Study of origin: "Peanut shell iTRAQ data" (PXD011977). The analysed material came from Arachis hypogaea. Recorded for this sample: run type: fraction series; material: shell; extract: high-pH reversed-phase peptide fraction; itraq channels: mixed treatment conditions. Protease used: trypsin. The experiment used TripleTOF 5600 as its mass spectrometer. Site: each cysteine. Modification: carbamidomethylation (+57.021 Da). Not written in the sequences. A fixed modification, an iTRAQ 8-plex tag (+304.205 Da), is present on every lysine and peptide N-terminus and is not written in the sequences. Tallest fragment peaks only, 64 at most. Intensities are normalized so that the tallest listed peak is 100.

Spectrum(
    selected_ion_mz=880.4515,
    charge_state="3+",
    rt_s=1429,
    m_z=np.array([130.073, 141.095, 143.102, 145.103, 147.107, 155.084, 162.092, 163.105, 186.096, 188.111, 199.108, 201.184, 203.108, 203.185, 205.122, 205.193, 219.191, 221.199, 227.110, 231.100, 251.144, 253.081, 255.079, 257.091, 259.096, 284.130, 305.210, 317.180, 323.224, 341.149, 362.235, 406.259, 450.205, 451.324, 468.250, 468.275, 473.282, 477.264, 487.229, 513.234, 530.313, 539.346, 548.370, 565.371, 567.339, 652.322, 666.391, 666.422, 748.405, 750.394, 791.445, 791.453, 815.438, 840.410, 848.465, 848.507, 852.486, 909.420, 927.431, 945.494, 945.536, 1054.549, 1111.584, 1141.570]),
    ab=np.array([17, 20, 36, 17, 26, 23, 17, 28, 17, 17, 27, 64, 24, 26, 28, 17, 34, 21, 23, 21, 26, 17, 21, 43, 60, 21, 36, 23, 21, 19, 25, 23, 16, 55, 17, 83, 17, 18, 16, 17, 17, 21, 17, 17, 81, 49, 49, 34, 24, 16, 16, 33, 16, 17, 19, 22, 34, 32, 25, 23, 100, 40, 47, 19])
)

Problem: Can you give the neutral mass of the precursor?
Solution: 2638.333 Da; that is (m/z − 1.00728) times 3.

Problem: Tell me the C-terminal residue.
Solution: Lysine, symbol K.

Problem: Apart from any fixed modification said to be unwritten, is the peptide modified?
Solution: Nope.

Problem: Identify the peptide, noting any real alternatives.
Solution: YVVWSNGPETEQPGPENK
Confidence: near certain

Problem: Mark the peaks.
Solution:
intact tag	305.210
y1	451.324
b1	468.275
int(VWSN)	487.229
a2	539.346
y2	565.371
b2	567.339
b3	666.422
y4	791.453
y5	848.465
b4	852.486
y6	945.536

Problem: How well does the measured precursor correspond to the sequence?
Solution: The computed m/z is 880.4569; the error is therefore -6.1 ppm.

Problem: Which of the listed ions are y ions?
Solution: y1, y2, y4, y5 and y6.